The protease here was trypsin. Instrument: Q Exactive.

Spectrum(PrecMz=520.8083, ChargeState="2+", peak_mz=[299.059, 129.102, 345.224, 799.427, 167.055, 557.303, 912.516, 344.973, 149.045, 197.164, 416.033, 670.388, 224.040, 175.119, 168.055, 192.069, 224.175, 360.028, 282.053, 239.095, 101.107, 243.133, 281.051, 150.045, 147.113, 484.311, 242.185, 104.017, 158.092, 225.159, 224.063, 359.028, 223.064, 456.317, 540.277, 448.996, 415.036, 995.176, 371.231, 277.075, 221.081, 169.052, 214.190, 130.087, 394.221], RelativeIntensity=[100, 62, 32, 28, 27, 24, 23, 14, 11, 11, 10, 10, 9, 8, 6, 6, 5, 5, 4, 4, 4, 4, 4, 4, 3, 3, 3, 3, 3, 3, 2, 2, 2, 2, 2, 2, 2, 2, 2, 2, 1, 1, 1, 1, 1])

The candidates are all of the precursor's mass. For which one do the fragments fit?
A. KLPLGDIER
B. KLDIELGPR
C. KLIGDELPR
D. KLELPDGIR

Choice D (KLELPDGIR). Matched b and y ion counts: 4 for A, 4 for B, 4 for C and 9 for D.

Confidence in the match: 0.99
Peaks accounted for:
101.107,a1+
158.092,y1-NH3+
175.119,y1+
214.190,a2+
224.175,b2-H2O+
225.159,b2-NH3+
242.185,b2+
345.224,y3+
371.231,b3+
456.317,a4+
484.311,b4+
540.277,y5-NH3+
557.303,y5+
670.388,y6+
799.427,y7+
912.516,y8+